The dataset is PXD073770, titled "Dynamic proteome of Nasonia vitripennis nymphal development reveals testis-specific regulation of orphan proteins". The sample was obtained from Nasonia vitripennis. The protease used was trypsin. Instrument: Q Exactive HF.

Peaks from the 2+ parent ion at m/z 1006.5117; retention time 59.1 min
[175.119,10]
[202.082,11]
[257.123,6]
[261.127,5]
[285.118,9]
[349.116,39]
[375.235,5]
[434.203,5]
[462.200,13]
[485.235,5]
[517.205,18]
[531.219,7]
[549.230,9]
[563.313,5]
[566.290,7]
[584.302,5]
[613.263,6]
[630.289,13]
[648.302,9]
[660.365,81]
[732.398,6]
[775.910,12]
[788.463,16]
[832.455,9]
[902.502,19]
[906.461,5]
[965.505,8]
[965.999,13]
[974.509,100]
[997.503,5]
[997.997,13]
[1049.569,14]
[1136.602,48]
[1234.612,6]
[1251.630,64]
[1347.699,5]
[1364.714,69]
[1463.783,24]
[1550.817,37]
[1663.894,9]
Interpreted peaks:
175.119	y(1) +R
375.235	y(3) +SL
563.313	y(5) +ST
660.365	y(6) +P
788.463	y(7) +K
902.502	y(8) +N
1049.569	y(9) +F
1136.602	y(10) +S
1251.630	y(11) +D
1364.714	y(12) +I
1463.783	y(13) +V
732.398	y(13)^2+
1550.817	y(14) +S
775.910	y(14)^2+
1663.894	y(15) +L
832.455	y(15)^2+
202.082	b(2) +SN
349.116	b(3) +M(ox)
462.200	b(4) +L
549.230	b(5) +S
648.302	b(6) +V
1234.612	y(11)-NH3
1347.699	y(12)-NH3
285.118	b(3)-CH4SO
485.235	b(5)-CH4SO
531.219	b(5)-H2O
584.302	b(6)-CH4SO
630.289	b(6)-H2O
434.203	a(4)
974.509	precursor-CH4SO^2+
997.503	precursor-H2O^2+
997.997	precursor-NH3^2+
261.127	internal-M(ox)L
Matches:
  SNM(ox)LSVIDSFNKPSTSLR (99%)
Modified residues: oxidation on M3 | Calculated monoisotopic mass: 2011.0044 Da | Precursor error: +2.2 ppm | Explained intensity: 92% | Cleavages seen: 14 of 17 | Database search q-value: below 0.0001 | Protein match: Uncharacterized protein (A0A7M7Q3P4) | Residues: 1220-1237 | Measured neutral mass: 2011.009 Da